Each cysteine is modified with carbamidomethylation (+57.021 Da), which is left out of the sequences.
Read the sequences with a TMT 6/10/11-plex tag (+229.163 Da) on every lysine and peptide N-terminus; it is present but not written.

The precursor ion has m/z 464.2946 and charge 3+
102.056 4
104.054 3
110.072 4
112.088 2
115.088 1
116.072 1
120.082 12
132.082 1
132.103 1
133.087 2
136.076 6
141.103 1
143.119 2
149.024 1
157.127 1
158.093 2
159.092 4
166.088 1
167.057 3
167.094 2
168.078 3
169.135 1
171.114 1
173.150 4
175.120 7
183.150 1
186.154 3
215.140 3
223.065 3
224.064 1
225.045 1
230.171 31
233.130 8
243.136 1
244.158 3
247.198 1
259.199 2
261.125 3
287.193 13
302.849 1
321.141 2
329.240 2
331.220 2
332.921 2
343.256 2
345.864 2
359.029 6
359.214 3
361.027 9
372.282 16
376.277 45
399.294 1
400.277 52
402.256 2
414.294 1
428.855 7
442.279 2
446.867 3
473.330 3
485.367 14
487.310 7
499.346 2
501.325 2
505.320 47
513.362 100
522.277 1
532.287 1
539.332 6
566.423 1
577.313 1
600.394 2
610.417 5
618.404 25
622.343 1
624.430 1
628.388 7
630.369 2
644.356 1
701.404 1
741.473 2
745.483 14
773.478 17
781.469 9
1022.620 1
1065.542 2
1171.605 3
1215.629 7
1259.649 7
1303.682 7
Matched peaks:
y1 376.277
y2 505.320
y3 618.404
y4 781.469
b1 287.193
b2 400.277
b3 513.362
b4 610.417
b5 773.478
y2-H2O 487.310
y2-H2O(2+) 244.158
y3-H2O 600.394
a1 259.199
a2 372.282
a3 485.367
a5 745.483
internal LE-CO 215.140
internal PY-CO 233.130
internal LE 243.136
internal PY 261.125
Imm-E 102.056
Imm-Y 136.076
intact tag 230.171
Candidate peptides:
#1 GLLPYLEK, probability 0.99
PTMs: only the fixed ones
Molecular formula: C61[13C]8H113N11[15N]2O16
Monoisotopic mass: 1389.8637 Da
Precursor error: -1.3 ppm
Matched intensity: 70%
Cleavages seen: 7 of 7
Protein: Aconitate hydratase (acnA, Q0K8F1)
Location: 485-492
Protein's organism: Cupriavidus necator
Order not fixed by the main ion series: none

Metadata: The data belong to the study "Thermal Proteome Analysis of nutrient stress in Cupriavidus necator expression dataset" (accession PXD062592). The sample is from Cupriavidus necator H16. Experimental condition: strain: H16; material: cells. Peptides were generated by digestion with trypsin. Data acquired on Q Exactive. Fragments with a clear isotope pattern were recalculated as singly charged ions.